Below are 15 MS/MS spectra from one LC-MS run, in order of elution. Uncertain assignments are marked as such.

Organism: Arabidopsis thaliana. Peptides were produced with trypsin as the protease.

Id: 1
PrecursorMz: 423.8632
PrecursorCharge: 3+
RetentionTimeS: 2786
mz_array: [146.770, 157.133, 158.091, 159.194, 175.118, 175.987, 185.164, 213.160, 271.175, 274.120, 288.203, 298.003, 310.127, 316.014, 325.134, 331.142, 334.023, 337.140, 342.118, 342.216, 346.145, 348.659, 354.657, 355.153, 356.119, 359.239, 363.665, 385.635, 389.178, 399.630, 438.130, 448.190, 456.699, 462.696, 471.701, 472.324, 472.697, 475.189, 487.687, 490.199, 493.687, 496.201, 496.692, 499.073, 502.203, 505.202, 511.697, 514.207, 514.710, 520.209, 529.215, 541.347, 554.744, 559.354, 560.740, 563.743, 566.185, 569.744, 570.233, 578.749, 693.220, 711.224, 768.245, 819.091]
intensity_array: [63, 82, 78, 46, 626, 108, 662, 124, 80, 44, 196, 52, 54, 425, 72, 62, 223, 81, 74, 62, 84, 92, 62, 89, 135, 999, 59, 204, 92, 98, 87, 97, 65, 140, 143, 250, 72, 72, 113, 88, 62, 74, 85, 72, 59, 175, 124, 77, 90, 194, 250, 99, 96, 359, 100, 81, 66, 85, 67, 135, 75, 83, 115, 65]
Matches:
1. LVDSENSLAIR with an iron(III) ion in place of three protons (+52.911 Da); the site is not settled | 90%
Precursor neutral mass: 1268.568 Da
Fragment annotation:
  158.091 y1-NH3
  175.118 y1
  185.164 a2
  213.160 b2
  271.175 y2-NH3
  288.203 y2
  342.216 y3-NH3
  359.239 y3
  462.696 y8-H2O++
  471.701 y8++
  472.324 y4
  520.209 y9-H2O++
  529.215 y9++
  541.347 y5-H2O
  559.354 y5
  569.744 y10-H2O++
  570.233 y10-NH3++
  578.749 y10++
  711.224 b6

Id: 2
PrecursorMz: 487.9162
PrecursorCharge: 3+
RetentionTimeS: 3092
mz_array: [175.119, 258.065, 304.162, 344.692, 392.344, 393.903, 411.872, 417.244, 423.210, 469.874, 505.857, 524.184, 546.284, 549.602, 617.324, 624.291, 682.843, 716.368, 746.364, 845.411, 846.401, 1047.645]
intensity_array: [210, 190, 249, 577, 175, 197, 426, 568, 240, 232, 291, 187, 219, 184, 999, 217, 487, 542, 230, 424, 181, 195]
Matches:
1. PVRESFEAELER | 99%
Chemical formula: C63H100N18O22
Precursor neutral mass: 1460.727 Da
Fragment annotation:
  175.119 y1
  304.162 y2
  417.244 y3
  423.210 b7++
  546.284 y4
  617.324 y5
  682.843 y11++
  716.368 b6
  746.364 y6
  845.411 b7

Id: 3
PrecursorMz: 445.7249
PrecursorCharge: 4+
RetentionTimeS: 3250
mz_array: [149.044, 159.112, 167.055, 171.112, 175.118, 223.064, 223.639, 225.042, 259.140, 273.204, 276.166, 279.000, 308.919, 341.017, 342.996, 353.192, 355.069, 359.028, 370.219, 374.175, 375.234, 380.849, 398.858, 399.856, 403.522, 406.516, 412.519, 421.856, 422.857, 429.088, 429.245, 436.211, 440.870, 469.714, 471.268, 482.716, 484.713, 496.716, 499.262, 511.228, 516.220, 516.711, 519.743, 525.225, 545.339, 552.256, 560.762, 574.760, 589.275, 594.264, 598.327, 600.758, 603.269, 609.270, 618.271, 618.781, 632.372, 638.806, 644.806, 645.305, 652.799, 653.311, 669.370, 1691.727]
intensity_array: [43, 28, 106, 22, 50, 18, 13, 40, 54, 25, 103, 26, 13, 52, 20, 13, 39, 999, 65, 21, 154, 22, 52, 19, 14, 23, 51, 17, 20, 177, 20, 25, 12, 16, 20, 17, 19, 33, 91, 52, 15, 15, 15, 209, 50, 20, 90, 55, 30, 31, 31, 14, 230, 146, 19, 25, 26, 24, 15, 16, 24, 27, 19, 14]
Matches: no reliable match
Precursor neutral mass: 1778.870 Da

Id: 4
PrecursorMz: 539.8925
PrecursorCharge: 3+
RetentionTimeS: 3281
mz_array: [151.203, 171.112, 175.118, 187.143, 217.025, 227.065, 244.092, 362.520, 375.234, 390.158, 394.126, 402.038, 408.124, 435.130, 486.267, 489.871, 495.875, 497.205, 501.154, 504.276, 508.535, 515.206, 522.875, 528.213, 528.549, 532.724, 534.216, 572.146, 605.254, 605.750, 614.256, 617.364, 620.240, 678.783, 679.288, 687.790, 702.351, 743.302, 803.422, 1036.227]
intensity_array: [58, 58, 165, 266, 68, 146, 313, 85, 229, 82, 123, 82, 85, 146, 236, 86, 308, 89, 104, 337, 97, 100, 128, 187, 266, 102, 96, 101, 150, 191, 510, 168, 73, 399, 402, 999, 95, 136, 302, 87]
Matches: no reliable match
Precursor neutral mass: 1616.656 Da

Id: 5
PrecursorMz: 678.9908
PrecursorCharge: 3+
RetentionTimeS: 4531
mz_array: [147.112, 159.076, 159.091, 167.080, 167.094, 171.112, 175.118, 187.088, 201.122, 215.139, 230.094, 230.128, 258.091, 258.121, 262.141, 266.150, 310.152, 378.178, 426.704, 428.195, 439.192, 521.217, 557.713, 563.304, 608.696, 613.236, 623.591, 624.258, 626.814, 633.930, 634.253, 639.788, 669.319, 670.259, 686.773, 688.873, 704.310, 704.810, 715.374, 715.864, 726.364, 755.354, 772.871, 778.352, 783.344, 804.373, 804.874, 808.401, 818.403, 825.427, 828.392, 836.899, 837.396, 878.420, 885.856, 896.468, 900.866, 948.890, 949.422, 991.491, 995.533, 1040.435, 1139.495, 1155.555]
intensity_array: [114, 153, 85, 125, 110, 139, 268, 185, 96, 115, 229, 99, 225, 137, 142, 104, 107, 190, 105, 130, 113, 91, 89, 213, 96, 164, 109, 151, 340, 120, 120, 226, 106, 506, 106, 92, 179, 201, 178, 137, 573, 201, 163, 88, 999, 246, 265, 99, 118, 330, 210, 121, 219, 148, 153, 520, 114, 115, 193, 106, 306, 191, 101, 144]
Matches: no confident match
Precursor neutral mass: 2033.951 Da

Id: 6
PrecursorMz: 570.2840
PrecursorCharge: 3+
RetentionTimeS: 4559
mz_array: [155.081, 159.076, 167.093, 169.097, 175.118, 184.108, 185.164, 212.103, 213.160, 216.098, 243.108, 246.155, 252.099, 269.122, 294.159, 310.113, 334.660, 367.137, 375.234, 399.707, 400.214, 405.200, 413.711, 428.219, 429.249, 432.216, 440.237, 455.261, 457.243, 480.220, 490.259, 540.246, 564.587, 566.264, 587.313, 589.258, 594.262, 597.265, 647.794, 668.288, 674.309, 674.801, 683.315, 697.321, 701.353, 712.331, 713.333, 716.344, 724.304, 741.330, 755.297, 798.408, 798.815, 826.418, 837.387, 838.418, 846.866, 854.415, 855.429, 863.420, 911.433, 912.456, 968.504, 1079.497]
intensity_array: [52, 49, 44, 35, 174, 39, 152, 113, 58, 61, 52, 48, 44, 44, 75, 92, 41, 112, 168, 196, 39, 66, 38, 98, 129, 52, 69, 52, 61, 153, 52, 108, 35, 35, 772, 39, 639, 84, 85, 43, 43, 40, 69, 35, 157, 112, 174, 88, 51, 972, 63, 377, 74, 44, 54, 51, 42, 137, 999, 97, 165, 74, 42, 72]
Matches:
1. DH[Carbamidomethyl]GINFIGPNPDSIR | 45%
2. [Carbamidomethyl]-DHGINFIGPNPDSIR | 25%
3. something else | 30%
Precursor neutral mass: 1707.830 Da
Fragment annotation for the leading candidate:
  155.081 internal GP
  175.118 y1
  184.108 internal PN-CO
  212.103 internal PN
  269.122 internal GPN
  294.159 y5++
  310.113 b2
  367.137 b3
  375.234 y3
  399.707 y7++
  428.219 y8++
  480.220 b4
  490.259 y4
  566.264 a5
  587.313 y5
  594.262 b5
  701.353 y6
  713.333 a6
  724.304 b6-NH3
  741.330 b6
  798.408 y7
  826.418 a7
  837.387 b7-NH3
  854.415 b7
  855.429 y8
  911.433 b8
  968.504 y9

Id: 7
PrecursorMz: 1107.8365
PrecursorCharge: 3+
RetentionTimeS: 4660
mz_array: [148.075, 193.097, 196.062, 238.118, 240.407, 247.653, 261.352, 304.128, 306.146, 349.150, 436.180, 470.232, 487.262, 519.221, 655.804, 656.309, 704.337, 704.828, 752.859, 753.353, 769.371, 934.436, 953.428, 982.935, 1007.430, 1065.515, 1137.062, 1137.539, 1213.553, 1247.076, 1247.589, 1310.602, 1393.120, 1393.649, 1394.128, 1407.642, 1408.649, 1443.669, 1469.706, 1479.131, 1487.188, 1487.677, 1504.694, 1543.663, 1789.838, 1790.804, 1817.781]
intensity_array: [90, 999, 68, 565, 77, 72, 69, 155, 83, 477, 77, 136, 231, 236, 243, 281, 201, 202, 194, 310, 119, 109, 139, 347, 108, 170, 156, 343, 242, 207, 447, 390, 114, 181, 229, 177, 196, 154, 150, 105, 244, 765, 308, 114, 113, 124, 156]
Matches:
1. [Carbamidomethyl]-YQSTYEGYGSPIREEPPPPYSYSEPQSR | 40%
2. something else | 60%
Precursor neutral mass: 3320.488 Da
Fragment annotation:
  193.097 a1
  349.150 b2
  436.180 b3
  470.232 y4-NH3
  487.262 y4
  519.221 b4-H2O
  655.804 y11++
  656.309 y11++ iso1
  704.337 y12++
  752.859 y13++
  953.428 y8
  1137.062 y20++
  1213.553 y10
  1247.076 y22++
  1310.602 y11
  1393.120 y24++
  1407.642 y12
  1408.649 y12 iso1
  1443.669 y25++
  1487.188 y26++
  1487.677 y13-NH3
  1504.694 y13
  1817.781 b15

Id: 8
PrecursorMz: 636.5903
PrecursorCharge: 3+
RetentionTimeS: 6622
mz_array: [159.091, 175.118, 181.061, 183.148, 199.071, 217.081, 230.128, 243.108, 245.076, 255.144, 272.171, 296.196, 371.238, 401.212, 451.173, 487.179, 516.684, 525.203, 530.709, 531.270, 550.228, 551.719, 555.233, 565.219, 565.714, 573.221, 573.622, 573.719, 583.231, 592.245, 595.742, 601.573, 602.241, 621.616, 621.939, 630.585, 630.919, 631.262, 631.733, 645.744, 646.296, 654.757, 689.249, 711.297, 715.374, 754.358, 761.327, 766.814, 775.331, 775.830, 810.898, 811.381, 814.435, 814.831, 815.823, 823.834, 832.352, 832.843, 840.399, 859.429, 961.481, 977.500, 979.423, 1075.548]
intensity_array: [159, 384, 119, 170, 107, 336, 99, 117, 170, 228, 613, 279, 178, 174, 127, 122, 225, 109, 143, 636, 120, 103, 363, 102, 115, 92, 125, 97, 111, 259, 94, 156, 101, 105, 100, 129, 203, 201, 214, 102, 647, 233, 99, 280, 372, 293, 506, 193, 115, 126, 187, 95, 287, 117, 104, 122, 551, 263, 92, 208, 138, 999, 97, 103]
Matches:
1. DENQLYIFADDC[Carbamidomethyl]VPR with an iron(III) ion in place of three protons (+52.911 Da) (unlocalised) | 90%
Precursor neutral mass: 1906.749 Da
Fragment annotation:
  175.118 y1
  217.081 a2
  243.108 internal NQ
  245.076 b2
  255.144 y2-NH3
  272.171 y2
  371.238 y3
  487.179 b4
  516.684 y8++
  531.270 y4
  555.233 y13+++
  573.221 y9++
  573.719 y9++ iso1
  583.231 b5-NH3
  630.585 precursor-H2O+++
  630.919 precursor-NH3+++
  645.744 y10-H2O++
  646.296 y5
  654.757 y10++
  711.297 y11++
  766.814 y12-NH3++
  775.331 y12++
  775.830 y12++ iso1
  823.834 y13-NH3++
  832.352 y13++

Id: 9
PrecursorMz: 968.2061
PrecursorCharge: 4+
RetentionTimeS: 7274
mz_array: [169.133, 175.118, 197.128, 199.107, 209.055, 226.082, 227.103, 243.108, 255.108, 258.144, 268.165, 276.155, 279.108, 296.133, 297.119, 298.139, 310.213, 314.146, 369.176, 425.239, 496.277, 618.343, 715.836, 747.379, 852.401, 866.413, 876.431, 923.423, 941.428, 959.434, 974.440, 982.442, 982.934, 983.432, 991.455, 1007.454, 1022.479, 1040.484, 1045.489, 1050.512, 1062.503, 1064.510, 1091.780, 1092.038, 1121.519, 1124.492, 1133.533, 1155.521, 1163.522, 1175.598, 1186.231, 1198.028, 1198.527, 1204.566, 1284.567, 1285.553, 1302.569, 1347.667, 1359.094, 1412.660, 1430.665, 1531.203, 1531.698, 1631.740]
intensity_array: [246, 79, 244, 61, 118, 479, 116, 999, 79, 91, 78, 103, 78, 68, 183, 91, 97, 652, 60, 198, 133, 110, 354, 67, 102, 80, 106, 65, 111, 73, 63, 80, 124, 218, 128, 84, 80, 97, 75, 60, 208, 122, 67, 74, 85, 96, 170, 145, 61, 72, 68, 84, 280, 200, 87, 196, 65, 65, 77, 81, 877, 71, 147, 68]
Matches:
1. NQAPVLDAPFANHLGN[Deamidated]GYSASSNLPEAAADEEKVDEK | 60%
2. NQAPVLDAPFAN[Deamidated]HLGNGYSASSNLPEAAADEEKVDEK | 10%
3. NQAPVLDAPFANHLGNGYSASSN[Deamidated]LPEAAADEEKVDEK | 10%
4. something else | 20%
Precursor neutral mass: 3868.795 Da
Fragment annotation for the leading candidate:
  169.133 internal PV-CO
  197.128 internal PV
  199.107 internal PE-CO
  226.082 b2-NH3
  227.103 internal PE
  243.108 b2
  258.144 y2-H2O
  268.165 internal APV
  276.155 y2
  296.133 b3-H2O
  297.119 b3-NH3
  298.139 internal PEA
  310.213 internal PVL
  314.146 b3
  369.176 internal PEAA
  425.239 internal PVLD
  496.277 internal PVLDA
  618.343 y5
  715.836 y13++
  747.379 y6
  876.431 y7
  974.440 y8-NH3
  991.455 y8
  1062.503 y9
  1133.533 y10
  1155.521 b23-NH3++
  1186.231 y34+++
  1204.566 y11
  1412.660 y13-H2O
  1430.665 y13
  1531.203 y29++
  1531.698 y29++ iso1

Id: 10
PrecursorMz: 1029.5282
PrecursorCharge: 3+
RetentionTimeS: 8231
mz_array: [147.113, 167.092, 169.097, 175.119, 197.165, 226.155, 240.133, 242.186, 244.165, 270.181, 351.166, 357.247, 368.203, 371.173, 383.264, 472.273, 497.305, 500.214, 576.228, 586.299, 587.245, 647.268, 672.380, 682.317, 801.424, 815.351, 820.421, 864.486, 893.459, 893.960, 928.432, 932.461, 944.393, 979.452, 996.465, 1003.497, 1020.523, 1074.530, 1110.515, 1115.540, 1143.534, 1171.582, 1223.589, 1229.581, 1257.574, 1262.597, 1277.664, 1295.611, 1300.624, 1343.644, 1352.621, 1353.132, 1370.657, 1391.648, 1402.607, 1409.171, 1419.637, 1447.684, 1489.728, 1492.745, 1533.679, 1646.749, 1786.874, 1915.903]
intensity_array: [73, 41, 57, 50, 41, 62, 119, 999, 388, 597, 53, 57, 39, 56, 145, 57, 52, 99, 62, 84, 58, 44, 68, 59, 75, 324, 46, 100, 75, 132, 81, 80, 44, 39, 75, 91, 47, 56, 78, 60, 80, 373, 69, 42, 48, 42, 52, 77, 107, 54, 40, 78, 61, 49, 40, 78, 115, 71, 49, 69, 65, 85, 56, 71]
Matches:
1. [Carbamidomethyl]-VIINPNRPSTQTNFFEPAAMESIDIPK | 70%
2. something else | 30%
Precursor neutral mass: 3085.563 Da
Fragment annotation:
  147.113 y1
  169.097 internal PA
  240.133 internal PAA
  242.186 a2
  244.165 y2
  270.181 b2
  357.247 y3
  371.173 internal PAAM
  383.264 b3
  472.273 y4
  497.305 b4
  500.214 internal PAAME
  586.299 y11++
  587.245 internal PAAMES
  672.380 y6
  801.424 y7
  820.421 b14++
  864.486 b7
  893.960 b15++
  932.461 y8
  1003.497 y9
  1074.530 y10
  1143.534 b20++
  1171.582 y11
  1277.664 b11
  1295.611 y23++
  1300.624 y12
  1343.644 y24-H2O++
  1352.621 y24++
  1353.132 y24++ iso1
  1409.171 y25++
  1447.684 y13
  1492.745 b13
  1786.874 b15

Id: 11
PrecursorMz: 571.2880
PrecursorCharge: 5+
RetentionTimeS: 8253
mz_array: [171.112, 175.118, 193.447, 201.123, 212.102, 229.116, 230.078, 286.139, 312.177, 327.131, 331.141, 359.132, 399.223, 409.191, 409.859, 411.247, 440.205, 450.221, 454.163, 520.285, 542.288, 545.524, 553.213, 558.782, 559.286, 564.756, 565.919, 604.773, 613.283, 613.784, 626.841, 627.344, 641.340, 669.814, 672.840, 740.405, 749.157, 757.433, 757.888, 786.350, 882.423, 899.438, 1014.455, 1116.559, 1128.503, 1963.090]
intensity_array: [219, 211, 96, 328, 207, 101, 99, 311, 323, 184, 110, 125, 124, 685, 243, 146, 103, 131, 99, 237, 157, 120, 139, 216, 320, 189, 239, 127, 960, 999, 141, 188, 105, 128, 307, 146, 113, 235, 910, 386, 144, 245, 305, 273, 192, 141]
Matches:
1. GLDIPHVAHVVNFDLPNDID[Dehydrated]DYVHR | 45%
2. GLDIPHVAHVVNFDLPNDIDD[Dehydrated]YVHR | 45%
Precursor neutral mass: 2851.404 Da
Fragment annotation for the leading candidate:
  171.112 b2
  175.118 y1
  201.123 internal LD-CO
  212.102 internal PN
  229.116 internal LD
  230.078 internal ND
  286.139 b3
  312.177 y2
  327.131 internal PND
  399.223 b4
  409.191 y10+++
  411.247 y3
  450.221 y7++
  520.285 b10++
  564.756 y9++
  604.773 y10-NH3++
  613.283 y10++
  613.784 y10++ iso1
  626.841 b12++
  627.344 b12++ iso1
  757.888 b14++
  786.350 y6
  899.438 y7
  1014.455 y8
  1128.503 y9

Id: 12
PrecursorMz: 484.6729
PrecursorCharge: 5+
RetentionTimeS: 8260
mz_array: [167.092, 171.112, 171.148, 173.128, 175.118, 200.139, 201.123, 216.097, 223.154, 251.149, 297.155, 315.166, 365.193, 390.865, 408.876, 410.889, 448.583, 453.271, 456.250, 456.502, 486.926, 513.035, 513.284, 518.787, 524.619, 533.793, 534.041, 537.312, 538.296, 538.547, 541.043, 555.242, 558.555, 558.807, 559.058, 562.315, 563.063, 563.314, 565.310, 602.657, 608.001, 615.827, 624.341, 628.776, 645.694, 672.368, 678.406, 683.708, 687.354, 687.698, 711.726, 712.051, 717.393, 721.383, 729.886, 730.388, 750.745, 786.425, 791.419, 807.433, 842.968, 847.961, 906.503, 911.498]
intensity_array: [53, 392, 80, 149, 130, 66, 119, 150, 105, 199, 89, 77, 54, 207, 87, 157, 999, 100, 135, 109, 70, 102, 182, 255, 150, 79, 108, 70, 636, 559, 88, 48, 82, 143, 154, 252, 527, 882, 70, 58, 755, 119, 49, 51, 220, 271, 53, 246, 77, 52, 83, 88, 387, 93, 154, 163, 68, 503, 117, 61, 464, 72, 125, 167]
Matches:
1. AVVTNLHLLDLH[Carbamidomethyl]MQVSLFRR | 75%
2. something else | 25%
Precursor neutral mass: 2418.328 Da
Fragment annotation:
  171.112 b2
  173.128 internal VT-CO
  175.118 y1
  201.123 internal VT
  216.097 internal TN
  223.154 internal LH-CO
  251.149 internal LH
  297.155 internal VTN-H2O
  315.166 internal VTN
  365.193 internal NLH
  410.889 y9+++
  448.583 y10+++
  453.271 y7++
  486.926 y11+++
  518.787 y8++
  524.619 y12+++
  562.315 y13+++
  608.001 y14+++
  615.827 y9++
  645.694 y15+++
  672.368 y10++
  678.406 y5
  683.708 y16+++
  717.393 y17+++
  729.886 y11++
  730.388 y11++ iso1
  786.425 y12++
  842.968 y13++
  911.498 y14++

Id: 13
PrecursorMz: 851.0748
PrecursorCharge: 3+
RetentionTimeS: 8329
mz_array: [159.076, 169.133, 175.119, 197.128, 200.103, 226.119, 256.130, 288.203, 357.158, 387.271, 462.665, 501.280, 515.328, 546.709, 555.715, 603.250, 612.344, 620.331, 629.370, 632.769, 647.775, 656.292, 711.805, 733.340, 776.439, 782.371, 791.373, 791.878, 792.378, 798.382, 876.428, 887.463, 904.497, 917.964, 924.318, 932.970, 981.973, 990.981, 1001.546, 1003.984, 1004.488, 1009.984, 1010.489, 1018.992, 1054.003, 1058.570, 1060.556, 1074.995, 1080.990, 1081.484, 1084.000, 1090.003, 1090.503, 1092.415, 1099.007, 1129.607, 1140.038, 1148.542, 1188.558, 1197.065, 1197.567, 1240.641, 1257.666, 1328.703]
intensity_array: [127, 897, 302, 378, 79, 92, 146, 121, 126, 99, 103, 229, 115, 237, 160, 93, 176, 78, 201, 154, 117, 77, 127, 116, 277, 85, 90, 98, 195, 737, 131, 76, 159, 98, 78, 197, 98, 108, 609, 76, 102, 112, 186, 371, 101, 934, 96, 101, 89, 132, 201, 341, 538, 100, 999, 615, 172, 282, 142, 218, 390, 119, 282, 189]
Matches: not identified
Precursor neutral mass: 2550.203 Da

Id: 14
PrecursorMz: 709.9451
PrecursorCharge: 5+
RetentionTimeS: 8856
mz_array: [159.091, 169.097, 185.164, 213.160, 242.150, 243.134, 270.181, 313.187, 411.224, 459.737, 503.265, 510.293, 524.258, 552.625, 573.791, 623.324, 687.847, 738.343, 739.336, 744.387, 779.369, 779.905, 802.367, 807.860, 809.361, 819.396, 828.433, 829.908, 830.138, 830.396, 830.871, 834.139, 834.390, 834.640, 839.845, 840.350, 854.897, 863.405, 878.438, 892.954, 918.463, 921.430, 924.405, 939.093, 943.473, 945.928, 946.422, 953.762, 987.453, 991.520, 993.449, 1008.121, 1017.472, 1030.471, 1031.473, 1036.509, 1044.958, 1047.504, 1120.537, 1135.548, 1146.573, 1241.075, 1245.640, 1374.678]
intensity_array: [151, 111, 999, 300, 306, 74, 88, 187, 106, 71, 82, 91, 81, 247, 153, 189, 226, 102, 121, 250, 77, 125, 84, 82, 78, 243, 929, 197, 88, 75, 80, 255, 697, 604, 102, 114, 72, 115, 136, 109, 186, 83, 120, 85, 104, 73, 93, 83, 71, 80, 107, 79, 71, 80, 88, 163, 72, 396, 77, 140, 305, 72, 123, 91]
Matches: not identified
Precursor neutral mass: 3544.689 Da

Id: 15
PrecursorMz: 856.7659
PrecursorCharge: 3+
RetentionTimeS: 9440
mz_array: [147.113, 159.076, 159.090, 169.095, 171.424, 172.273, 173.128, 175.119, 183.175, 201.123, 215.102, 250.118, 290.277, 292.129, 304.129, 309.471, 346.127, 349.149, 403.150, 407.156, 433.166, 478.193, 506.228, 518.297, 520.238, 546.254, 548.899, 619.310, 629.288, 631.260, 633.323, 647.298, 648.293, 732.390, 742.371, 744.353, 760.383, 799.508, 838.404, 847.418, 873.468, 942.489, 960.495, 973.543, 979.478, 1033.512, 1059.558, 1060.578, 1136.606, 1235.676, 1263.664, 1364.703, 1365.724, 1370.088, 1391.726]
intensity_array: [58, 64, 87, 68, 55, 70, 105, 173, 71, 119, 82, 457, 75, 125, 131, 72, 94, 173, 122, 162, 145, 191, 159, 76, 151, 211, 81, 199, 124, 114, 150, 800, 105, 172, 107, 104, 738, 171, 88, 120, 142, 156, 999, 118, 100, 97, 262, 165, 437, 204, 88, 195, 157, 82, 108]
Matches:
1. VDYQLIDITEDGFVSLLTD[Dehydrated]SGGTK | 45%
2. VDYQLIDITEDGFVSLLTDSGGT[Dehydrated]K | 20%
3. VDYQLIDITEDGFVSLLTDS[Dehydrated]GGTK | 20%
4. something else | 15%
Precursor neutral mass: 2567.276 Da
Fragment annotation for the leading candidate:
  147.113 y1
  159.076 internal GT
  173.128 internal SL-CO
  201.123 internal SL
  215.102 b2
  292.129 internal YQ
  346.127 internal TED
  407.156 internal DYQ
  506.228 b4
  518.297 internal YQLI
  520.238 internal DYQL
  546.254 y6
  619.310 b5
  629.288 y7-H2O
  647.298 y7
  732.390 b6
  742.371 y8-H2O
  760.383 y8
  847.418 b7
  873.468 y9
  942.489 b8-H2O
  960.495 b8
  1059.558 y11
  1263.664 y13